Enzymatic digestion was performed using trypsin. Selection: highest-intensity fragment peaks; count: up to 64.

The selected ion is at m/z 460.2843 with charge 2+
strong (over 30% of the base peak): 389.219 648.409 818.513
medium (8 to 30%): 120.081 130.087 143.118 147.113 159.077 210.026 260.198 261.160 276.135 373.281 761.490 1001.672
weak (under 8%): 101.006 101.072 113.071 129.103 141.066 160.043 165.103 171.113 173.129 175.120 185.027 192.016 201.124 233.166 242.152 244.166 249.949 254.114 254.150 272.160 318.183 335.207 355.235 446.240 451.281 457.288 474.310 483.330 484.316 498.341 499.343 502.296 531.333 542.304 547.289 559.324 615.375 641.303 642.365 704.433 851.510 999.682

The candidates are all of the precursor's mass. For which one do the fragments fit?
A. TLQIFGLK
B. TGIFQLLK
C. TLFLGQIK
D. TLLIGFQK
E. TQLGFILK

Choice B, TGIFQLLK. The number of matched b and y ions is 3 for A, 9 for B, 3 for C, 2 for D and 5 for E.

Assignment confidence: very high, 99%
Annotated peaks: y5 (648.409); y7 (818.513); int IFQ (389.219); y6 (761.490); int FQ (276.135); b2 (159.077); y3 (373.281); int IF (261.160); imm(F) (120.081); y1 (147.113); y2 (260.198); y1-17 (130.087); int GI-28 (143.118); y4-17 (484.316); y1-18 (129.103); b3 (272.160); int IF-28 (233.166); int QLL (355.235); int GIFQ (446.240); b6-18 (642.365); a3 (244.166); b2-18 (141.066); imm(Q) (101.072); int GIF (318.183); int GI (171.113); y4-18 (483.330); int QL (242.152); p-18^2 (451.281); b5 (547.289); b3-18 (254.150)